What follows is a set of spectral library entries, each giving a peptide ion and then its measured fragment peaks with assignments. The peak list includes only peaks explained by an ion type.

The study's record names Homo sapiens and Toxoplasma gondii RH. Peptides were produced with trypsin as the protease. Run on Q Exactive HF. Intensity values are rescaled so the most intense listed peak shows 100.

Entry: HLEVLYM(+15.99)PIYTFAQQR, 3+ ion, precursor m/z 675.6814
110.07[2] Imm-H
120.08[6] Imm-F
136.08[6] Imm-Y
175.12[3] y1+
251.15[2] b2+
380.19[2] b3+
451.73[2] b7++
479.27[8] b4+
502.28[5] y4+
592.35[23] b5+
649.34[11] y5+
727.41[4] a6+
750.39[24] y6+
755.41[41] b6+
838.45[3] b7-CH4SO+
853.42[8] b14-NH3++
895.45[4] y7-H2O+
902.45[31] b7+
913.46[100] y7+
1026.53[10] y8+
1123.59[58] y9+
Reliability: 99%

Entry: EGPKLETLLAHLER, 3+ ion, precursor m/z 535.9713
110.07[10] Imm-H
175.12[17] y1+
277.66[16] y4++
304.16[5] y2+
313.18[8] y5++
417.25[20] y3+
507.29[10] b5-H2O+
554.31[63] y4+
625.34[100] y5+
730.43[61] y13-NH3++
738.43[65] y6+
755.39[14] b7+
850.46[19] b8-H2O+
868.47[20] b8+
952.55[18] y8+
Reliability: 99%

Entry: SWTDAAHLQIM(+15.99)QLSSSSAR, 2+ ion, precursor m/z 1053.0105
175.12[2] y1+
274.12[2] b2+
379.21[2] int. HLQ
472.18[2] b4-H2O+
490.20[2] b4+
543.22[3] b5-H2O+
561.23[3] b5+
594.29[10] y6+
614.26[11] b6-H2O+
705.38[11] y13-CH4SO++
707.36[8] y7+
737.37[15] y13++
741.33[12] a7+
751.32[7] b7-H2O+
769.33[26] b7+
835.43[9] y8+
882.41[23] b8+
916.45[12] y17++
918.47[37] y9-CH4SO+
964.44[11] y9-H2O+
982.46[10] y9+
1010.47[30] b9+
1021.01[100] parent-CH4SO++
1031.55[28] y10-CH4SO+
1044.50[21] parent-NH3++
1095.55[30] y10+
1159.61[96] y11-CH4SO+
1206.59[16] y11-NH3+
1223.60[19] y11+
1272.69[82] y12-CH4SO+
1336.68[42] y12+
1409.75[61] y13-CH4SO+
1480.79[17] y14-CH4SO+
Reliability: 99%